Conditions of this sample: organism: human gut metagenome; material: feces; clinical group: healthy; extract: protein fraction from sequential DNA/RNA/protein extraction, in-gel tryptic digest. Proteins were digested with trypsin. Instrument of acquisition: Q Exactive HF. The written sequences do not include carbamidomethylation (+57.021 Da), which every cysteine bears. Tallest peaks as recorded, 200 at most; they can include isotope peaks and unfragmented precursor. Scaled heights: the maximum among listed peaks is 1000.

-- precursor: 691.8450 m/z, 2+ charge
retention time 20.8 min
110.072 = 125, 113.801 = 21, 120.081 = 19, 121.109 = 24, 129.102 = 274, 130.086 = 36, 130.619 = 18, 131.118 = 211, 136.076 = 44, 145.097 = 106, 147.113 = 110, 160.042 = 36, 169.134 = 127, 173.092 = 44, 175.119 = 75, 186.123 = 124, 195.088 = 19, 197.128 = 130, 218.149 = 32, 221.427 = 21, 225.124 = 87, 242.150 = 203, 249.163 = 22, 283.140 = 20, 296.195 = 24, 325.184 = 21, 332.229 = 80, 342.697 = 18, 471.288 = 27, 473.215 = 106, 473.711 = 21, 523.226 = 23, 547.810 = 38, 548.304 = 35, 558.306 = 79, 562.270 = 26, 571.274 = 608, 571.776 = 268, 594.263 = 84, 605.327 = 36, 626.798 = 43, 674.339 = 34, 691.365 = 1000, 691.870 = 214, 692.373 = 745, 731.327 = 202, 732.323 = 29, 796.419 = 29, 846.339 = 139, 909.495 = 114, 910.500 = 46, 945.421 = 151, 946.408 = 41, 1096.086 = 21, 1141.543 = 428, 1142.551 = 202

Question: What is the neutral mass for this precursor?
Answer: Subtract 1.00728 from the m/z and multiply the result by 2: 1381.675 Da.

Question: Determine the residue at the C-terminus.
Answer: Arginine, i.e. R.

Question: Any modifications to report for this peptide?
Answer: Nope.

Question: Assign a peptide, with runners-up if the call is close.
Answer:
* LQPVVDHATCSR 0.99

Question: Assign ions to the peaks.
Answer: 110.07 immonium H | 145.10 int AT-CO | 169.13 int PV-CO | 173.09 int AT | 175.12 y1 | 197.13 int PV | 225.12 b2-NH3 | 242.15 b2 | 296.20 int PVV | 473.22 y8(2+) | 523.23 y4 | 562.27 y10-H2O(2+) | 571.27 y10(2+) | 571.78 y10(2+) isotope | 594.26 y5 | 626.80 y11-NH3(2+) | 731.33 y6 | 945.42 y8 | 1141.54 y10 | 1142.55 y10 isotope

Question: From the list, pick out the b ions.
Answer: b2.

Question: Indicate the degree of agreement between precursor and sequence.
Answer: The theoretical m/z is 691.8459, which gives an error of -1.3 ppm.